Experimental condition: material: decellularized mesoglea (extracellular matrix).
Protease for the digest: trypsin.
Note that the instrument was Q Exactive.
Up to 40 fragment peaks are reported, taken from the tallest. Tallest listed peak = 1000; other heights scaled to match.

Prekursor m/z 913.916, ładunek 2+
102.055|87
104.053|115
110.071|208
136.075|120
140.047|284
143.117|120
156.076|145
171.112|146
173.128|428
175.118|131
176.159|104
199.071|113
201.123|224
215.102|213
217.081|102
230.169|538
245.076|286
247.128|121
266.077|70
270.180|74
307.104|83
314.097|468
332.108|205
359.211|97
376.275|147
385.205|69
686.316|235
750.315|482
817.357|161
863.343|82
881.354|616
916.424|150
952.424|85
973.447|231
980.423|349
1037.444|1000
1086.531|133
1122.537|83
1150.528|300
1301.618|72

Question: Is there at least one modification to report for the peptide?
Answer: Yes, record a TMT 6/10/11-plex tag on the N-terminus and oxidation on M2.

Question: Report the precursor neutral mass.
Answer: From (m/z − 1.00728) × 2 we get 1825.817 Da.

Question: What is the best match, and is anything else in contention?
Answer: {"(tmt)-EM(ox)EDMVGLVDESID": 0.99}

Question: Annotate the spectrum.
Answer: 102.055: immonium E; 104.053: immonium M; 230.169: whole tag; 247.128: y2; 270.180: internal VGL; 314.097: internal DES-18; 332.108: internal DES; 359.211: b1; 385.205: internal GLVD; 686.316: b4-64; 750.315: b4; 817.357: b5-64; 863.343: b5-18; 881.354: b5; 916.424: b6-64; 952.424: a6; 973.447: b7-64; 980.423: b6; 1037.444: b7; 1086.531: b8-64; 1122.537: a8; 1150.528: b8